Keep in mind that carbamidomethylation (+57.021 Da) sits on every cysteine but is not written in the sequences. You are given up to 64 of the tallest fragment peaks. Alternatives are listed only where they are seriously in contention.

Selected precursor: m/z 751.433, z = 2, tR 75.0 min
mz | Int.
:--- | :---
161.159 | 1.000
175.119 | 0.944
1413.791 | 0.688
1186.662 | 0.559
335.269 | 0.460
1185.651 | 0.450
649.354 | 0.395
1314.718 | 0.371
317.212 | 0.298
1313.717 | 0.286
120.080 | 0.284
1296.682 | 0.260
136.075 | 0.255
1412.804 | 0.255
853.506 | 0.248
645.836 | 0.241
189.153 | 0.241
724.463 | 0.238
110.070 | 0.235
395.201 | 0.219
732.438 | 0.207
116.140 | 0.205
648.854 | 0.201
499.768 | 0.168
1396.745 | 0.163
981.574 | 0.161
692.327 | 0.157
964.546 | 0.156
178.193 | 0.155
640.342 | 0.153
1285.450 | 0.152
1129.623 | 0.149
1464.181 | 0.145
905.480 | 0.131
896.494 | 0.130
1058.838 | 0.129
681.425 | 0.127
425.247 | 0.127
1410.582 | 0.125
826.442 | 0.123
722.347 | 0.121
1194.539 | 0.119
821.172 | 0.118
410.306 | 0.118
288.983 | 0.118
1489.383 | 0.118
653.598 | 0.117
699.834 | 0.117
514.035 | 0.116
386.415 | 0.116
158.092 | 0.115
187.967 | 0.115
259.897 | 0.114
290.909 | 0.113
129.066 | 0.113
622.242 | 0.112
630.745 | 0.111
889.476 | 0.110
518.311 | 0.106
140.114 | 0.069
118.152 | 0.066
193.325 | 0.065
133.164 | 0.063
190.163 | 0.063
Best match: (me2+4)-GVQGFQEFLEK(me2+4)R, 90%
Modified residues: a deuterated dimethyl label on the N-terminus and a deuterated dimethyl label on K11 | Monoisotopic mass: 1500.8540 Da | Bonds covered: 7 of 11 | Source protein: Constitutive coactivator of PPAR-gamma-like protein 2 (Fam120c, Q8C3F2) | Position in protein: 2-13 | Taxon: Mus musculus
Fragment matches:
175.119  y1
335.269  y2
724.463  y5
853.506  y6
981.574  y7
1185.651  y9
1313.717  y10
189.153  b2
317.212  b3
649.354  b6
158.092  y1-NH3
964.546  y7-NH3
1296.682  y10-NH3
648.854  y10-NH3++
161.159  a2
120.080  imm F
1186.662  y9 iso1
1314.718  y10 iso1

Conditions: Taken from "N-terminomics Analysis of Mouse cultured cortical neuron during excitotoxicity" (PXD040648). In terms of species, the sample is from Mus musculus. The sample: strain: C57BL/6; material: primary cortical neurons (embryonic, 7 days in vitro); medium: neurobasal medium with B27; extract: N-terminal peptide enrichment (TAILS); fraction: fraction 2. Proteins were proteolysed with trypsin. The spectra come from LTQ Orbitrap, and fragmentation was by HCD.